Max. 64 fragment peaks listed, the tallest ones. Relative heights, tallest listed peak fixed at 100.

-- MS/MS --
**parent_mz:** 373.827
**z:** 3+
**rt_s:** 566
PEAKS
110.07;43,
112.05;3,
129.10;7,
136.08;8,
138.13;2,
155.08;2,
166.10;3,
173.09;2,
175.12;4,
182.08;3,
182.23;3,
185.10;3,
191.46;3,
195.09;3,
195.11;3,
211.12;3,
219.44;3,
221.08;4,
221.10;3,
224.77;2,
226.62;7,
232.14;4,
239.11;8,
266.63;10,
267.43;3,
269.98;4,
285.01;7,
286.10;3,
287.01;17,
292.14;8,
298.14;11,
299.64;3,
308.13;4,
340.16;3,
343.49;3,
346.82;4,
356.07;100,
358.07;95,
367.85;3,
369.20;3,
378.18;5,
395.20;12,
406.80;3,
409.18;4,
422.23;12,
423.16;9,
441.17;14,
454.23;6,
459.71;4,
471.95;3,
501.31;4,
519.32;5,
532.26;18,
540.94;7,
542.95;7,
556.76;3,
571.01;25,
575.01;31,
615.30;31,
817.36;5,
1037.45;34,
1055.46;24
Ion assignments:
y_1: 182.08
y_3: 395.20
y_4: 532.26
y_4^2: 266.63
y_5^2: 340.16
b_2: 239.11
b_4: 441.17
y_3-NH3: 378.18
y_5-CH4SO: 615.30
y_7-CH4SO: 817.36
b_2-H2O: 221.10
b_3-H2O: 308.13
b_4-H2O: 423.16
a_2: 211.12
immonium H: 110.07
immonium Y: 136.08
Shortlist:
#1 HTSDM[Oxidation]HRGY	0.99
PTMs: oxidation on M5 | Formula: C45H66N16O16S | Monoisotopic mass: 1118.4563 Da | Explained intensity: 27% | Organism: Homo sapiens

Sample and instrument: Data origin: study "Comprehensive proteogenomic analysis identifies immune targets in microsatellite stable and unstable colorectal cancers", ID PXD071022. Organism(s): Homo sapiens. Sample conditions: material: primary tumor tissue (colon); clinical group: colorectal adenocarcinoma; extract: HLA class I peptides (W6/32 immunoprecipitation). The peptides went into the measurement without being digested by a protease. Instrument: Orbitrap Ascend.